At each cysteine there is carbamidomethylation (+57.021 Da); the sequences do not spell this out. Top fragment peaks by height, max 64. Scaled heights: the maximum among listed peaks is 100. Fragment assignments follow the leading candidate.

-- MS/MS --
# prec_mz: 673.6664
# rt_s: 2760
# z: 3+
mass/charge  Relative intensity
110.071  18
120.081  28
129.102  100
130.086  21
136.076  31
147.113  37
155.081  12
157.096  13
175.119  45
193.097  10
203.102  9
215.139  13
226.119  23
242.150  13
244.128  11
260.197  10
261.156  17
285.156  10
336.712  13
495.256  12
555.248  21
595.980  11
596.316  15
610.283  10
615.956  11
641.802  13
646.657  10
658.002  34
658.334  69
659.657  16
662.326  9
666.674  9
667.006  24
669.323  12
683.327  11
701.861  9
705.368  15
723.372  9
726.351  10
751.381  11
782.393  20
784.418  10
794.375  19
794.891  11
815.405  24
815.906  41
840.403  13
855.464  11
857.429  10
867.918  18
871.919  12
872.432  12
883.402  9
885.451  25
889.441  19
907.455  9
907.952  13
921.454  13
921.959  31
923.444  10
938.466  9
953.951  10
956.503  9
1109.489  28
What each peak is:
| m/z | ion |
|---|---|
| 129.102 | a1+ |
| 147.113 | y1+ |
| 136.076 | immonium Y |
| 1109.489 | y9+ |
| 120.081 | immonium F |
| 555.248 | y9++ |
| 130.086 | y1-NH3+ |
| 782.393 | b6+ |
| 794.375 | y13++ |
| 110.071 | immonium H |
| 867.918 | y14++ |
| 261.156 | y2+ |
| 157.096 | b1+ |
| 495.256 | y4+ |
| 683.327 | b5+ |
| 244.128 | y2-NH3+ |
| 610.283 | y5+ |
| 923.444 | y15-NH3++ |
| 285.156 | b2+ |
| 883.402 | y7+ |
| 723.372 | y6+ |
Proposed sequence: (carb)-LQFHNVKPECLDAYNK, probability 0.90
Elemental formula: C89H135N25O27S; Calculated mass: 2017.9680 Da; Mass error: +4.6 ppm; Backbone bonds with an ion: 12 of 15; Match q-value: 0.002; Source protein: Protein NipSnap homolog 2 (Nipsnap2, O55126); Protein positions: 71-86; Measured neutral mass: 2017.977 Da

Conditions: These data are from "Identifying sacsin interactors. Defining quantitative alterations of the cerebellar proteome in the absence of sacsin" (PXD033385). The study covers Homo sapiens and Mus musculus. Recorded for this sample: strain: C57BL/6; material: cerebellum; genotype: wild type; extract: whole tissue lysate (8 M urea); method: Orbitrap Exploris 480. Digestion was done with trypsin. The peptide ions were fragmented by HCD.